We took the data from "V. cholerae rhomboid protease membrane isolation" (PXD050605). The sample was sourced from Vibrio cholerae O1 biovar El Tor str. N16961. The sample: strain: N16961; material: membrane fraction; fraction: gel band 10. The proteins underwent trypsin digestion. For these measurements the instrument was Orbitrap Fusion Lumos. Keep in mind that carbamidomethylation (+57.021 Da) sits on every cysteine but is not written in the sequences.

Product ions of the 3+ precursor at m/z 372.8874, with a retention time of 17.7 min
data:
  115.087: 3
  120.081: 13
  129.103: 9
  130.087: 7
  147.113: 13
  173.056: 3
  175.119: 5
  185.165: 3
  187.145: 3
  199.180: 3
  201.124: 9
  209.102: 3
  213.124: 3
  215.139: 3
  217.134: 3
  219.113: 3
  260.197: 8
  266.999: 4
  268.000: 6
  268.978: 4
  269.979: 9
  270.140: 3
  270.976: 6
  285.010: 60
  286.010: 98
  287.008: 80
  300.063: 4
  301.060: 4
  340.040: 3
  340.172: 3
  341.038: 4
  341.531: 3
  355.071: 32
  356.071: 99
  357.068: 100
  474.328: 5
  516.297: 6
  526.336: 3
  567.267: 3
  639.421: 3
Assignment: NQRPFTLIK (prob. 90%)
Molecular formula: C51H85N15O13; Monoisotopic mass: 1115.6451 Da; Mass error: -4.3 ppm; Intensity explained: 9%; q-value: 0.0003; Organism: Vibrio cholerae; Precursor neutral mass: 1115.640 Da
Annotated peaks:
immonium F: 120.081
y1-H2O: 129.103
y1-NH3: 130.087
y1: 147.113
y3²⁺: 187.145
y2: 260.197
y4: 474.328